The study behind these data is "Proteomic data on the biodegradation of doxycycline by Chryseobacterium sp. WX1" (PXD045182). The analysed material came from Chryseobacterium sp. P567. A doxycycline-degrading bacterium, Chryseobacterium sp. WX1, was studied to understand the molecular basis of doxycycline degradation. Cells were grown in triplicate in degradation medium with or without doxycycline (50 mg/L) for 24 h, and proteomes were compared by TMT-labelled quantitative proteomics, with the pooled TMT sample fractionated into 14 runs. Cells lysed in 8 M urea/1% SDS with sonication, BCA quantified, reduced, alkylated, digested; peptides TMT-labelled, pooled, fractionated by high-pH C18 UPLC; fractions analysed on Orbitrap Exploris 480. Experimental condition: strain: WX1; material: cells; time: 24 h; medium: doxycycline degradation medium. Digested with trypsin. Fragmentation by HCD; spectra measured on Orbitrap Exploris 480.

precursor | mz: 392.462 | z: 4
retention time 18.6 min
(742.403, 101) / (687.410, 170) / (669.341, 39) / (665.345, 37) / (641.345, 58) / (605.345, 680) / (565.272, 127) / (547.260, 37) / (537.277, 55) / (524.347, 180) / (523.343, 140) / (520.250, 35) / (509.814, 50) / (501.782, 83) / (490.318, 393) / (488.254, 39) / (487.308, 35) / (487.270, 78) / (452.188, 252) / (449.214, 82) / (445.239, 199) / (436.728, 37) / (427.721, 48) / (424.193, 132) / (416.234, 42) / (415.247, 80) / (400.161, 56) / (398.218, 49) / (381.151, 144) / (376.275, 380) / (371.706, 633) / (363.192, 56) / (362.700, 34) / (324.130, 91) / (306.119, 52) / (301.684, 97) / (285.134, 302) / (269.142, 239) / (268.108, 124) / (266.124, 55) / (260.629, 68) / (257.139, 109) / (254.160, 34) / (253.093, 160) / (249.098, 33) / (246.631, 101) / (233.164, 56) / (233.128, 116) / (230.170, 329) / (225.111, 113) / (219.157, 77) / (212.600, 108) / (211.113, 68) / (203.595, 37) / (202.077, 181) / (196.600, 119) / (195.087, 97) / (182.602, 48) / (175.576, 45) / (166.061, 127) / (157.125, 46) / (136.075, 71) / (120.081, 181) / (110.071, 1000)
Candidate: GEHGALLFHDNK[TMT6plex] 99%
Chemical formula: C67[13C]4H108N19[15N]O20 | Cleavages seen: 9 of 11 | Stretches of unproven order: G1-H3
Identified fragments:
(742.403, 101) y4+ / (687.410, 170) ? / (669.341, 39) ? / (665.345, 37) ? / (641.345, 58) ? / (605.345, 680) y3+ / (565.272, 127) b6+ / (547.260, 37) b6-H2O+ / (537.277, 55) a6+ / (524.347, 180) ? / (523.343, 140) ? / (520.250, 35) ? / (509.814, 50) ? / (501.782, 83) y6++ / (490.318, 393) y2+ / (488.254, 39) ? / (487.308, 35) ? / (487.270, 78) ? / (452.188, 252) b5+ / (449.214, 82) ? / (445.239, 199) y5++ / (436.728, 37) y5-NH3++ / (427.721, 48) ? / (424.193, 132) a5+ / (416.234, 42) ? / (415.247, 80) ? / (400.161, 56) int(FHD) / (398.218, 49) int(LFH) / (381.151, 144) b4+ / (376.275, 380) y1+ / (371.706, 633) y4++ / (363.192, 56) y4-NH3++ / (362.700, 34) y4-H2O++ / (324.130, 91) b3+ / (306.119, 52) b3-H2O+ / (301.684, 97) ? / (285.134, 302) int(FH) / (269.142, 239) ? / (268.108, 124) ? / (266.124, 55) int(HGA) / (260.629, 68) ? / (257.139, 109) int(FH-CO) / (254.160, 34) ? / (253.093, 160) int(HD) / (249.098, 33) ? / (246.631, 101) ? / (233.164, 56) ? / (233.128, 116) ? / (230.170, 329) tag ion / (225.111, 113) ? / (219.157, 77) ? / (212.600, 108) ? / (211.113, 68) ? / (203.595, 37) ? / (202.077, 181) ? / (196.600, 119) ? / (195.087, 97) int(HG) / (182.602, 48) ? / (175.576, 45) ? / (166.061, 127) ? / (157.125, 46) ? / (136.075, 71) ? / (120.081, 181) immonium F / (110.071, 1000) immonium H